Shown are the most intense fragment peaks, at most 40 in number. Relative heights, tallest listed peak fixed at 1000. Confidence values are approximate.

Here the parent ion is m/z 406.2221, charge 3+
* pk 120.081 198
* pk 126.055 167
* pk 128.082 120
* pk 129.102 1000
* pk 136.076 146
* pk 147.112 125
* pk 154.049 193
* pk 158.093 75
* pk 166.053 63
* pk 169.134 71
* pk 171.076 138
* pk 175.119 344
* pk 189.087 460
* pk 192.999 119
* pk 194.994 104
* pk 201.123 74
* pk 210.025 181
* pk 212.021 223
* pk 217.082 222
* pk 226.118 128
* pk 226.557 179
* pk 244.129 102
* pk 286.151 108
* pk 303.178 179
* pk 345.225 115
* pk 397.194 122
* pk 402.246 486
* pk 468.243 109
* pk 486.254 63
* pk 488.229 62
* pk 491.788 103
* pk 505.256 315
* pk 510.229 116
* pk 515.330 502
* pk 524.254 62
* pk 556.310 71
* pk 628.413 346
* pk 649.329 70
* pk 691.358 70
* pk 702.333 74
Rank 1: SEEDKLIVQR (99%)
Mods: none
Molecular formula: C51H89N15O19
Precursor error: -1.2 ppm
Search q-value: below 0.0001
Specificity: one end was not made by the enzyme
Order not fixed by the main ion series: S1-E2, E3-K5
Assignments: 158.09 = y1-NH3, 175.12 = y1, 189.09 = a2, 217.08 = b2, 244.13 = internal DK, 286.15 = y2-NH3, 303.18 = y2, 402.25 = y3, 486.25 = internal EDKL, 491.79 = y8-H2O 2+, 515.33 = y4, 556.31 = y9-H2O 2+, 628.41 = y5, 702.33 = b6

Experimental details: The sample was sourced from Fervidobacterium pennivorans DSM 9078. The protease used was trypsin. Instrument used: Orbitrap Exploris 480.